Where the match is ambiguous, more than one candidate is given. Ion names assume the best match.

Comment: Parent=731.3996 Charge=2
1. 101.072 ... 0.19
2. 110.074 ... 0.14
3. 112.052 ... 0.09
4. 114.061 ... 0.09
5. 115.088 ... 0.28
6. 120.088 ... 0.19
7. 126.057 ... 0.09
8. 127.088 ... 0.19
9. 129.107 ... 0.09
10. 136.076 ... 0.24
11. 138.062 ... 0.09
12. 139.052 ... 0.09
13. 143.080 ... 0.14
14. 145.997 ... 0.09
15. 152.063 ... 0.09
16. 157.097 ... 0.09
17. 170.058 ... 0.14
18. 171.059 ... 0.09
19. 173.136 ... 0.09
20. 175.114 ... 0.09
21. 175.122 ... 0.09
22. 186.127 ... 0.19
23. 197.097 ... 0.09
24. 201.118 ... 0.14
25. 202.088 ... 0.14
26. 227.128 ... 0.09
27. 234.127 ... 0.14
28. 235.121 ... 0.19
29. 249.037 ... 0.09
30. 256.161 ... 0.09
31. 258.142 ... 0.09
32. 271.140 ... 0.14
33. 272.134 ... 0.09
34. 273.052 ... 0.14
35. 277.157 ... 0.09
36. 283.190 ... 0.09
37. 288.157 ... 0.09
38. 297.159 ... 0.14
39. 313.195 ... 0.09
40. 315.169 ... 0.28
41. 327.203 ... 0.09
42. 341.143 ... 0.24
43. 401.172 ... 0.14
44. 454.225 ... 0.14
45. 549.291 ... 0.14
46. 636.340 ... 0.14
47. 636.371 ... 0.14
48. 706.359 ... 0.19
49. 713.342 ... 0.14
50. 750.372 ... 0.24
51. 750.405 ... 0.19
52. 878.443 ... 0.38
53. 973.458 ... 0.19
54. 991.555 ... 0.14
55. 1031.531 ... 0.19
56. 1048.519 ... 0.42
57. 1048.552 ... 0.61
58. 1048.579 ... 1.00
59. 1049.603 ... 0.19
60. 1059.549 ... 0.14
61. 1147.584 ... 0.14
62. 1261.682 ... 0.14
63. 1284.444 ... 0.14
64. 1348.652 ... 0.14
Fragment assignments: imm Q = 101.072, y1 = 175.122, b3-H2O = 297.159, b3 = 315.169, b5-NH3 = 454.225, y5 = 636.340, y7 = 878.443, y9-NH3 = 1031.531, y9 = 1048.552, y11 = 1261.682
Leading candidate: ISNVGIQNSLNFR (50%); ISNVGLQNSLNFR (50%)
Mass alone cannot separate the I and L versions.
Precursor neutral mass: 1460.785 Da

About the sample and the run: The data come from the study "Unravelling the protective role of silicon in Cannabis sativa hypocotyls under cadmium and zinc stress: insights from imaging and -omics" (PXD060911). Sample: Cannabis sativa. The study asks how cadmium and zinc stress affect bast fibre formation in young hemp hypocotyls, and whether silicon protects against them. Plants were grown as control, silicon alone, cadmium, cadmium plus silicon, zinc, and zinc plus silicon, with 4 biological replicates each. Hypocotyl cell wall proteins were extracted in fractions and analysed by proteomics alongside microscopy. Sample conditions: material: hypocotyl; treatment: cadmium + silicon. The protease used was trypsin. The spectra come from TripleTOF 6600, and fragmentation was by CID.